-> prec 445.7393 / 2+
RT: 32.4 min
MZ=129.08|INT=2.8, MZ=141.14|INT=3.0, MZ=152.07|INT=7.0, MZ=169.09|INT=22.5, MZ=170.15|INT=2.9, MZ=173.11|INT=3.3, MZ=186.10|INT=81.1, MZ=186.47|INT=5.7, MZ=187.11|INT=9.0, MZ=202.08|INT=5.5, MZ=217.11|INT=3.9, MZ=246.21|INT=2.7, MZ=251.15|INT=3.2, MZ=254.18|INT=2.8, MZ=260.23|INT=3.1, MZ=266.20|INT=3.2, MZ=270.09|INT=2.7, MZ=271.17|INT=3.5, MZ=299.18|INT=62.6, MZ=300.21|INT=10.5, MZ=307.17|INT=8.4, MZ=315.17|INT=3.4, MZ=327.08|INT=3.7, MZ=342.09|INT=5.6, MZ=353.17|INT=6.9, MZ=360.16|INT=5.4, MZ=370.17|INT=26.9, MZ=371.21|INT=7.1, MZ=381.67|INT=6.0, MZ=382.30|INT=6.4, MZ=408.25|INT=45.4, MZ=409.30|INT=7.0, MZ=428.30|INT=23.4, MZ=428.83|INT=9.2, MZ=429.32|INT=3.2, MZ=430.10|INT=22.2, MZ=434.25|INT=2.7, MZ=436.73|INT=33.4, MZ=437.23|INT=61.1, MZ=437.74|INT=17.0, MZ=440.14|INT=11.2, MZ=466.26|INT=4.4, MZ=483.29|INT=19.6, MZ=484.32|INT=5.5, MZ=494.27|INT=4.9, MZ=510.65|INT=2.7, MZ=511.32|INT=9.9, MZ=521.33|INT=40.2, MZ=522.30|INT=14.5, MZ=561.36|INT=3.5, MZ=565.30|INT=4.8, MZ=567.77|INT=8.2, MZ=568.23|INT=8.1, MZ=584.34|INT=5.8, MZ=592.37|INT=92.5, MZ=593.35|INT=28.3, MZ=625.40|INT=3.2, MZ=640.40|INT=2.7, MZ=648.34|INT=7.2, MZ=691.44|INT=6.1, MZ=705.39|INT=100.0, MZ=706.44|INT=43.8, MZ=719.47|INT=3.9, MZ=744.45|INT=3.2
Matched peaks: 129.08 -> y(1)-H2O; 169.09 -> b(2)-NH3; 186.10 -> b(2); 271.17 -> a(3); 299.18 -> b(3); 307.17 -> y(2); 370.17 -> b(4); 371.21 -> b(4) 13C; 408.25 -> y(3); 409.30 -> y(3) 13C; 437.23 -> precursor-H2O 2+; 466.26 -> b(5)-NH3; 483.29 -> b(5); 484.32 -> b(5) 13C; 521.33 -> y(4); 522.30 -> y(4) 13C; 584.34 -> b(6); 592.37 -> y(5); 593.35 -> y(5) 13C; 705.39 -> y(6); 706.44 -> y(6) 13C; 744.45 -> b(7)
Putative peptide: GQLALTC[Carbamidomethyl]K
Confidence: 99%
Modified residues: carbamidomethylation on C7
Formula: C37H67N11O12S
Mass error: -5.7 ppm
Protein: S1 motif domain-containing protein (AB1Y20_008465, A0AB34IUL3)
Residues: 151-158
Observed mass: 889.464 Da

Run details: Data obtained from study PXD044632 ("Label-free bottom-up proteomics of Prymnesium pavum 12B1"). Sample source (organism): Prymnesium parvum. Recorded for this sample: strain: 12B1; material: lyophilized cell pellet; extract: tryptic peptides (urea/SDS lysate). The enzyme used for digestion was trypsin. Setup: Orbitrap Fusion, CID. Fragment tolerance: 0.5 m/z.